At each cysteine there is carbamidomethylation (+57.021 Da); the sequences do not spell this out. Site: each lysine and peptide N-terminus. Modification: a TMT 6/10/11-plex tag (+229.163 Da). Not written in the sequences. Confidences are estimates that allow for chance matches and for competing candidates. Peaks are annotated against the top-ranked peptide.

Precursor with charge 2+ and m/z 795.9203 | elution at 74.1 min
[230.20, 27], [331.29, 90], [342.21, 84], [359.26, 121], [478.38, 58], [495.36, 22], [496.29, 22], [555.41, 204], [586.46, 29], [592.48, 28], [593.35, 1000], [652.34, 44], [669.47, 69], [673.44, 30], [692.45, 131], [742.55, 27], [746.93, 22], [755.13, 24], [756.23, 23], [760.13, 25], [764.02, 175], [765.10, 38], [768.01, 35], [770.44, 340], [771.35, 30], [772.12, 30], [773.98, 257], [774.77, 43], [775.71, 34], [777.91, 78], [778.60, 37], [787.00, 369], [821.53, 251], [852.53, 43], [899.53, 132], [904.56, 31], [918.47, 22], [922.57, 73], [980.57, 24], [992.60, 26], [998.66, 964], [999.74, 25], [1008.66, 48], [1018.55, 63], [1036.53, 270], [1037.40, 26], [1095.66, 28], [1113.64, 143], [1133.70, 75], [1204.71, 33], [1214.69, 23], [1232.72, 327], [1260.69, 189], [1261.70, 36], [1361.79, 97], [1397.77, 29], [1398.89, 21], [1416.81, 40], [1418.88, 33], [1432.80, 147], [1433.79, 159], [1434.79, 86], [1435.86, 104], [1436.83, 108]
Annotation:
359.26  y3
555.41  y5
669.47  y6
770.44  y7
899.53  y8
998.66  y9
1113.64  y10
1260.69  y11
331.29  b1
478.38  b2
593.35  b3
692.45  b4
821.53  b5
922.57  b6
1036.53  b7
1133.70  b8
1232.72  b9
1416.81  b11
342.21  y3-NH3
652.34  y6-NH3
980.57  y9-H2O
1095.66  y10-H2O
904.56  b6-H2O
1018.55  b7-H2O
1214.69  b9-H2O
1008.66  a7
1204.71  a9
787.00  prec-H2O++
771.35  y7 M+1
999.74  y9 M+1
1037.40  b7 M+1
1261.70  y11 M+1
Sequences that fit: {"TFDVETNPVPSR": "confident, 99%"}
PTMs: only the fixed ones | Chemical formula: C67[13C]4H112N17[15N]O23 | Calculated monoisotopic mass: 1589.8252 Da | Mass error: +0.5 ppm | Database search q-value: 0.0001 | Source protein: Zinc finger protein 12 (ZNF12, P17014) | Residues: 120-131 | Organism: Homo sapiens | Neutral mass: 1589.826 Da

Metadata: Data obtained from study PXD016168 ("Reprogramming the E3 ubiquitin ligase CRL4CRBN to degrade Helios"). Origin (species): Homo sapiens. Recorded for this sample: run type: fraction series; strain: Jurkat; material: cells; health: T-cell acute lymphoblastic leukemia cell line; time: 4 hours; tmt channels: vehicle (DMSO) x3, ALV1 1 µM, ALV2 1 µM; fraction: 19. The peptides come from proteins digested with trypsin. Fragmentation was carried out by CID, with Orbitrap Fusion Lumos as the instrument. Low-resolution MS/MS; allow 0.5 m/z on fragment masses.